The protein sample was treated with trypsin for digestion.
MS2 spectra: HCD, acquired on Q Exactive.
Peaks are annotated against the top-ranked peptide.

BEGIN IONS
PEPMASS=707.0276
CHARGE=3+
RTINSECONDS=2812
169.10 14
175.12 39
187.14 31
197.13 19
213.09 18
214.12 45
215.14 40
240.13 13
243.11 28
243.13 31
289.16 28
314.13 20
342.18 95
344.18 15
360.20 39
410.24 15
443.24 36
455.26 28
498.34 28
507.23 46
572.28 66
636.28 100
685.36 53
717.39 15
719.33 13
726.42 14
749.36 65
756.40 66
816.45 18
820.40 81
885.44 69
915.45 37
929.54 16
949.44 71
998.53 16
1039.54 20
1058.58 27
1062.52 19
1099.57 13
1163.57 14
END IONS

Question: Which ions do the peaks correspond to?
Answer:
m/z 175.12: y1 +R
m/z 289.16: y2 +N
m/z 360.20: y3 +A
m/z 507.23: y4 +M[Oxidation]
m/z 636.28: y5 +E
m/z 749.36: y6 +I
m/z 820.40: y7 +A
m/z 949.44: y8 +E
m/z 1062.52: y9 +L
m/z 1163.57: y10 +T
m/z 214.12: b2 +VN
m/z 342.18: b3 +Q
m/z 455.26: b4 +I
m/z 726.42: b7 +GTL
m/z 443.24: y4-CH4SO
m/z 572.28: y5-CH4SO
m/z 685.36: y6-CH4SO
m/z 756.40: y7-CH4SO
m/z 885.44: y8-CH4SO
m/z 998.53: y9-CH4SO
m/z 1099.57: y10-CH4SO
m/z 1039.54: b10-H2O
m/z 187.14: int TL-CO
m/z 197.13: int TL-H2O
m/z 215.14: int TL
m/z 243.11: int NQ
m/z 243.13: int LE
m/z 344.18: int LTE

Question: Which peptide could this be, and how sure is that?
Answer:
* VNQIGTLTETLEAIEM[Oxidation]ANR (confidence 0.99)
Probable co-eluting peptide: VSAVELVQSVLDR, 2+, precursor 707.90. Ions: y6 717.39, y7 816.45, y8 929.54, y9 1058.58